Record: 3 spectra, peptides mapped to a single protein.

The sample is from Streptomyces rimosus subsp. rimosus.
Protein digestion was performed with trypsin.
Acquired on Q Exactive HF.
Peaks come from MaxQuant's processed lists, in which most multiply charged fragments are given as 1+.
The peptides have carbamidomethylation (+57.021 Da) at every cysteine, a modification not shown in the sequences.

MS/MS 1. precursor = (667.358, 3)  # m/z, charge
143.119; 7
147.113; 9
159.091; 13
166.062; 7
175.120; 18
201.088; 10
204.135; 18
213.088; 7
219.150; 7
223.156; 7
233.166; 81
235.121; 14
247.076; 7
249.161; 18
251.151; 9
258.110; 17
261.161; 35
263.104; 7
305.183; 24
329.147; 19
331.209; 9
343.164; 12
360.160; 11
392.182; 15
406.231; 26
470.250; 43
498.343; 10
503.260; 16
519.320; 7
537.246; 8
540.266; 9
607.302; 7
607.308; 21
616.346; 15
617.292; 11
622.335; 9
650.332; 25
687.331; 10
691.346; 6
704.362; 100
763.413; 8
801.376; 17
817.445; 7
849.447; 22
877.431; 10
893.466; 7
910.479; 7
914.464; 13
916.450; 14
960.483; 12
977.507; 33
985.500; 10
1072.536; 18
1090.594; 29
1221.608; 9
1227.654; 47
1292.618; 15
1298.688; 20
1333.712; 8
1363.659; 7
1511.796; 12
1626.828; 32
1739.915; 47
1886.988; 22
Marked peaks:
147.113,y(1)
159.091,imm. W
204.135,y(2)
223.156,internal HI-CO
233.166,a(2)
251.151,internal HI
261.161,b(2)
305.183,y(3)
329.147,internal DNV
343.164,internal LDN
406.231,y(4)
519.320,y(5)
849.447,y(8)
910.479,b(8)
960.483,y(9)-NH3
977.507,y(9)
1090.594,y(10)
1227.654,y(11)
1298.688,y(12)
1511.796,y(14)
1626.828,y(15)
1739.915,y(16)
1886.988,y(17)
Match: IFLDNVAHIQGSWLTTGK
Chance of being right: 99%
Lower-ranked matches: none in contention

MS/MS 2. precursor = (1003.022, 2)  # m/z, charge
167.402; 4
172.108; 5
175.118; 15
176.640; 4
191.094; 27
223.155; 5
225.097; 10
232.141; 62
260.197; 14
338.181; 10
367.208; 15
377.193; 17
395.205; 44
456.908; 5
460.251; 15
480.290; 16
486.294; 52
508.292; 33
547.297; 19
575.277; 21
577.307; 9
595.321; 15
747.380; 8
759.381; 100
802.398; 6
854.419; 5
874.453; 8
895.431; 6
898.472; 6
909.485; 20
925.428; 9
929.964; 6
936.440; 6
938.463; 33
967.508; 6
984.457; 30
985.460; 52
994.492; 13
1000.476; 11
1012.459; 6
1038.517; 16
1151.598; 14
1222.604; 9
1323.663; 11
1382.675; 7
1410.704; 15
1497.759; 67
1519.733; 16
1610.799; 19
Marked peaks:
225.097,internal SH
260.197,y(2)
338.181,internal SHI
367.208,a(4)
377.193,b(4)-H2O
395.205,b(4)
480.290,a(5)
486.294,y(4)
508.292,b(5)
577.307,b(12)(2+)
595.321,b(6)
874.453,y(17)(2+)
909.485,y(9)
929.964,b(19)(2+)
967.508,b(10)
994.492,p-NH3(2+)
1038.517,y(10)
1151.598,y(11)
1382.675,b(15)
1410.704,y(14)
1497.759,y(15)
1519.733,b(16)
Match: VASHISSTAIEGGTAHPELK
Chance of being right: 99%
Lower-ranked matches: none in contention

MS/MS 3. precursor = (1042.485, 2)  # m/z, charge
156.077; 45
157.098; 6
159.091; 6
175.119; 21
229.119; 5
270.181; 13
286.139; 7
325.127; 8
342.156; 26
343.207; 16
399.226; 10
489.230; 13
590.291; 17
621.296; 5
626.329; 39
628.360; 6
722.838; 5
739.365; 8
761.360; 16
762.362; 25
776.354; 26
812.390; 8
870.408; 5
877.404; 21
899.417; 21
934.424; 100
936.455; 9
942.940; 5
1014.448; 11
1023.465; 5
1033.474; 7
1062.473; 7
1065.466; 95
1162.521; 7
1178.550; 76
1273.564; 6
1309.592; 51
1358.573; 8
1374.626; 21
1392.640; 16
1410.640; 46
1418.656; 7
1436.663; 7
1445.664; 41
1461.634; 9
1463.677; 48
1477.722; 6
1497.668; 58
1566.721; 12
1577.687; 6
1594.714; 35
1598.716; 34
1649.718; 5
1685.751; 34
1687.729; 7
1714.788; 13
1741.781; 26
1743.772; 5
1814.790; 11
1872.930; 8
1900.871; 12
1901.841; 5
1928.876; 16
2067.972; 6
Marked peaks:
157.098,internal GV
175.119,y(1)
229.119,internal VE
270.181,b(3)
286.139,internal GVE
399.226,b(4)
590.291,y(5)
776.354,y(7)
877.404,y(8)
934.424,y(9)
1033.474,p-H2O(2+)
1065.466,y(10)
1178.550,y(11)
1309.592,y(12)
1392.640,y(13)-H2O
1410.640,y(13)
1497.668,y(14)
1598.716,y(15)
1685.751,y(16)
1814.790,y(17)
Match: LGVESTSTMLMGTGETNAER
Chance of being right: 99%
Lower-ranked matches: none in contention

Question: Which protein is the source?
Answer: Cyclic dehypoxanthine futalosine synthase (mqnE2, A0ABY3Z4A0).

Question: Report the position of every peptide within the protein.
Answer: LGVESTSTMLMGTGETNAER (213-232), IFLDNVAHIQGSWLTTGK (284-301), VASHISSTAIEGGTAHPELK (375-394).

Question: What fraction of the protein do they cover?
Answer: They account for 58 of the protein's 399 residues (15%).